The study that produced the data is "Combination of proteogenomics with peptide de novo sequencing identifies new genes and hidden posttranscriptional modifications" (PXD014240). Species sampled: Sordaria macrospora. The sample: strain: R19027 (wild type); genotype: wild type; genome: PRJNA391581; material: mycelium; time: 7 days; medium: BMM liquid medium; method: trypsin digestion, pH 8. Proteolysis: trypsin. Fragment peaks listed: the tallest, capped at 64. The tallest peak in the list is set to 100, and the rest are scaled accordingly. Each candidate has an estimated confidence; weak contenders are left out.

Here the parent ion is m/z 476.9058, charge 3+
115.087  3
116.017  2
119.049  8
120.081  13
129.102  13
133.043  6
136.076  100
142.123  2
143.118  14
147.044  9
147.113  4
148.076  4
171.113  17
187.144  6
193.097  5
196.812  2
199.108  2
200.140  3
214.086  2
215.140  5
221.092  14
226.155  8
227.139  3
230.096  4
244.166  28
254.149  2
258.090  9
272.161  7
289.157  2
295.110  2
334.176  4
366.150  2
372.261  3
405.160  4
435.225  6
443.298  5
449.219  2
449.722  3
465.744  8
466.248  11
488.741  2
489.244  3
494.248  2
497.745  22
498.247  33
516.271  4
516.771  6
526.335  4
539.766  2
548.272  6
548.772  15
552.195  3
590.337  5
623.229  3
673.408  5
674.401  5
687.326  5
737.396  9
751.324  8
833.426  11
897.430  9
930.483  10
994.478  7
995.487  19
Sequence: YGITPC(cam)FM(ox)AKPK (secure)
PTMs: carbamidomethylation on C6 and oxidation on M8
Intensity explained: 72%
Bonds covered: 10 of 11
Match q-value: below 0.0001
Organism: Sordaria macrospora
Order not shown by the fragments: Y1-G2
Identified fragments: 120.081 [F immonium], 129.102 [y1-H2O], 133.043 [C(cam) immonium], 136.076 [Y immonium], 143.118 [int. GI-CO], 147.113 [y1], 171.113 [int. GI], 187.144 [int. IT-CO], 193.097 [a2], 199.108 [int. TP], 200.140 [int. AK], 215.140 [int. IT], 221.092 [b2], 226.155 [y2-H2O], 227.139 [y2-NH3], 230.096 [int. PC(cam)-CO], 244.166 [y2], 254.149 [int. GIT-H2O], 258.090 [int. PC(cam)], 272.161 [int. GIT], 295.110 [int. FM(ox)], 334.176 [b3], 366.150 [int. FM(ox)A], 372.261 [y3], 405.160 [int. PC(cam)F], 435.225 [b4], 443.298 [y4], 449.219 [y7^2], 465.744 [y8-CH4SO^2], 497.745 [y8^2], 516.271 [y9-CH4SO^2], 526.335 [y5-CH4SO], 548.272 [y9^2], 552.195 [int. PC(cam)FM(ox)], 590.337 [y5], 623.229 [int. PC(cam)FM(ox)A], 737.396 [y6], 751.324 [int. PC(cam)FM(ox)AK], 897.430 [y7], 930.483 [y8-CH4SO], 994.478 [y8]